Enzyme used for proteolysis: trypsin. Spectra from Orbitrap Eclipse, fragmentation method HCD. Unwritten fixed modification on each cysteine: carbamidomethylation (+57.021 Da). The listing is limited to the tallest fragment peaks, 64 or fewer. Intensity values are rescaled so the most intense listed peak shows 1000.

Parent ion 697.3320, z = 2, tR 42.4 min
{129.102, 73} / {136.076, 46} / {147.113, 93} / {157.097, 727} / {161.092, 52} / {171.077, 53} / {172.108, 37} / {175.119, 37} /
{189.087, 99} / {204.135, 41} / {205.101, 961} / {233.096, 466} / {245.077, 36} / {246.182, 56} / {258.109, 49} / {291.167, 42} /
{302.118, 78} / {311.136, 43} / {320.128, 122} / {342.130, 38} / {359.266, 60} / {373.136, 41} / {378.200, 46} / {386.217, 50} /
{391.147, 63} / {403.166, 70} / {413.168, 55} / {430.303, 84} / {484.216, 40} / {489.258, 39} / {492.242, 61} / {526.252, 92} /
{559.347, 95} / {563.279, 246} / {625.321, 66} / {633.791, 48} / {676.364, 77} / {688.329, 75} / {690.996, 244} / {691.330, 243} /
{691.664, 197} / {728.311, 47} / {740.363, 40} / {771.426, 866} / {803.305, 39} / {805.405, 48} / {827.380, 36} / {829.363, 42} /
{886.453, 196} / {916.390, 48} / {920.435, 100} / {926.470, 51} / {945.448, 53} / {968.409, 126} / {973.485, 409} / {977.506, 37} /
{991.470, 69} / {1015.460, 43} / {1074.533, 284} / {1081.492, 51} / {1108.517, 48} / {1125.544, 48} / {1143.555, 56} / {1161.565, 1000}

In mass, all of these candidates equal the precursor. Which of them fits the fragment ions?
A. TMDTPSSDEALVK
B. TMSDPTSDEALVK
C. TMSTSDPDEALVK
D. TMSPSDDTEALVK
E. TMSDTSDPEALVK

Best fit: C
For the b and y ions, the match counts are 7 for A, 9 for B, 13 for C, 9 for D and 11 for E.

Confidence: 0.99
Annotation: 129.102 y1-H2O | 147.113 y1 | 161.092 internal ST-CO | 171.077 internal ST-H2O | 189.087 internal ST | 205.101 a2 | 233.096 b2 | 245.077 internal DE | 246.182 y2 | 302.118 b3-H2O | 320.128 b3 | 342.130 internal PDE | 359.266 y3 | 386.217 y7 2+ | 391.147 internal STSD | 403.166 b4-H2O | 413.168 internal PDEA | 430.303 y4 | 526.252 internal PDEAL | 559.347 y5 | 625.321 internal PDEALV | 688.329 precursor-H2O 2+ | 771.426 y7 | 886.453 y8 | 973.485 y9 | 1074.533 y10 | 1143.555 y11-H2O | 1161.565 y11
Likely interfering peptide: QAQQERDELADEIANSSGK/3 at m/z 697.00, with 204.135 y2 | 291.167 y3 | 378.200 y4 | 492.242 y5 | 563.279 y6 | 676.364 y7 | 805.405 y8 | 920.435 y9 | 991.470 y10